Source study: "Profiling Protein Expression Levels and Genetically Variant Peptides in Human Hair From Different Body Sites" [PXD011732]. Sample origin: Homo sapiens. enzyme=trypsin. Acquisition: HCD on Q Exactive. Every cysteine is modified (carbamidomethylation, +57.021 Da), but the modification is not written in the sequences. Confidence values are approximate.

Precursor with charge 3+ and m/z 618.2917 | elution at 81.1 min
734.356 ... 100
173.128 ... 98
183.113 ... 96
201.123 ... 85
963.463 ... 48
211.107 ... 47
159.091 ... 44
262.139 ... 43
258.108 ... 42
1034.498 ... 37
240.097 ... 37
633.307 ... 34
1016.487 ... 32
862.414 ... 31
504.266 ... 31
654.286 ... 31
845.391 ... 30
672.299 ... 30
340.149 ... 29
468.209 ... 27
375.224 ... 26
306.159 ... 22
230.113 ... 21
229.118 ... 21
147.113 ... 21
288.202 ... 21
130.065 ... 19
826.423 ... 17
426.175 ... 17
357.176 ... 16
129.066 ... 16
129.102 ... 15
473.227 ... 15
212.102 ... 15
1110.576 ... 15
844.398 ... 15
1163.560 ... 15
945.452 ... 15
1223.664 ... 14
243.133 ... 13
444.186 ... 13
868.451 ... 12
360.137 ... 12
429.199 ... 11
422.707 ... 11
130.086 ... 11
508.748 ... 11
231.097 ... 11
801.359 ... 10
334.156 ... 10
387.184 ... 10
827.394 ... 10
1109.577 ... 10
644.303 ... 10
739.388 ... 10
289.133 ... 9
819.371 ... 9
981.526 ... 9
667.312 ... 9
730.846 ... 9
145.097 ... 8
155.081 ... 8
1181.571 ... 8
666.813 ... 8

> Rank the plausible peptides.
1. EVEQWFATQTEELN[Deamidated]K | secure

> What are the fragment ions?
mz,ion
147.113,y1
262.139,y2
375.224,y3
504.266,y4
633.307,y5
734.356,y6
862.414,y7
963.463,y8
1034.498,y9
1181.571,y10
229.118,b2
672.299,b5
819.371,b6
129.102,y1-H2O
130.086,y1-NH3
844.398,y7-H2O
845.391,y7-NH3
422.707,y7-H2O^2+
945.452,y8-H2O
473.227,y8-H2O^2+
1016.487,y9-H2O
508.748,y9-H2O^2+
1163.560,y10-H2O
211.107,b2-H2O
340.149,b3-H2O
468.209,b4-H2O
654.286,b5-H2O
801.359,b6-H2O
201.123,a2
644.303,a5
212.102,internal TQ-H2O
230.113,internal TQ
231.097,internal TE
240.097,internal EQ-H2O
243.133,internal EL
258.108,internal EQ
306.159,internal WF-CO
334.156,internal WF
357.176,internal VEQ
360.137,internal TEE
426.175,internal EQW-H2O
444.186,internal EQW
159.091,Imm-W

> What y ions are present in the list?
y1, y2, y3, y4, y5, y6, y7, y8, y9 and y10.

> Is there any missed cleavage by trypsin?
Missed cleavages: none.

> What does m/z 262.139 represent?
m/z 262.139 corresponds to y2, i.e. the last 2 residues (NK), charge 1+.